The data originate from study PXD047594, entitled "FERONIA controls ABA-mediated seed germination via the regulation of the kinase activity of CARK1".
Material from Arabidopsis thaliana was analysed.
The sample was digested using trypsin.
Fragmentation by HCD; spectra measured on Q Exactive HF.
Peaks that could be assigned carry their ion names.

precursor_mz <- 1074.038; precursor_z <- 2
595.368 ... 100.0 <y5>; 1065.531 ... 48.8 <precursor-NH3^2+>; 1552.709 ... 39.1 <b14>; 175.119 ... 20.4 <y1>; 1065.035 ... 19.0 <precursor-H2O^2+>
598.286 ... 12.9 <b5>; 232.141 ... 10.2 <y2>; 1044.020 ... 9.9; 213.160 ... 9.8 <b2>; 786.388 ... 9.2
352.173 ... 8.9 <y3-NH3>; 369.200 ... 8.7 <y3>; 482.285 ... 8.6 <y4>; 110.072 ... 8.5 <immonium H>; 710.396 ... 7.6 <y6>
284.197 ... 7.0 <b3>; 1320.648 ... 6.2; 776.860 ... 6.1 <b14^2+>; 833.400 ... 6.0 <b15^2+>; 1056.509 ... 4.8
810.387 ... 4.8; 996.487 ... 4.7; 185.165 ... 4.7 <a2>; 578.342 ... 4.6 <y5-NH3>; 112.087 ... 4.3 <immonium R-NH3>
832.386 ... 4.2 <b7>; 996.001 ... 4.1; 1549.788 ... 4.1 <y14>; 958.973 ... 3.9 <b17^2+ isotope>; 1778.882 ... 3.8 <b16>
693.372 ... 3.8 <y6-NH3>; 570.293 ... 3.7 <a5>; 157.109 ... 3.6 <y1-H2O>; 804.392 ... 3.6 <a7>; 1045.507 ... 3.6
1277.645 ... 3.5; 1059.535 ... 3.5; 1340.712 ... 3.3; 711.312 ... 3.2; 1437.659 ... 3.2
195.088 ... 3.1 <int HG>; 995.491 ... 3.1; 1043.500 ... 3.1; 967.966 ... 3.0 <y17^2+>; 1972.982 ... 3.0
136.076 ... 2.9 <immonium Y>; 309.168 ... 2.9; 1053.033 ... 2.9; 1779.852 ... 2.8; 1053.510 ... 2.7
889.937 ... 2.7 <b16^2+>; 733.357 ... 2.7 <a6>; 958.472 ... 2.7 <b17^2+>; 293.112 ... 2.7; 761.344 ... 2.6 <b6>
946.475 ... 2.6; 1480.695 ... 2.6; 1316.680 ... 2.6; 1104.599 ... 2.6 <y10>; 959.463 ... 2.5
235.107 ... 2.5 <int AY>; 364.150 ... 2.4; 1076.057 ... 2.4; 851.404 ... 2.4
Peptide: VLAYEYAPNGSLHDILHGR with a sodium ion in place of a proton (+21.982 Da); the site is not settled [90%]
Source protein: Receptor-like cytoplasmic kinase 1 (CARK1, Q9LUT0)
Position in protein: 138-156
Protein's organism: Arabidopsis thaliana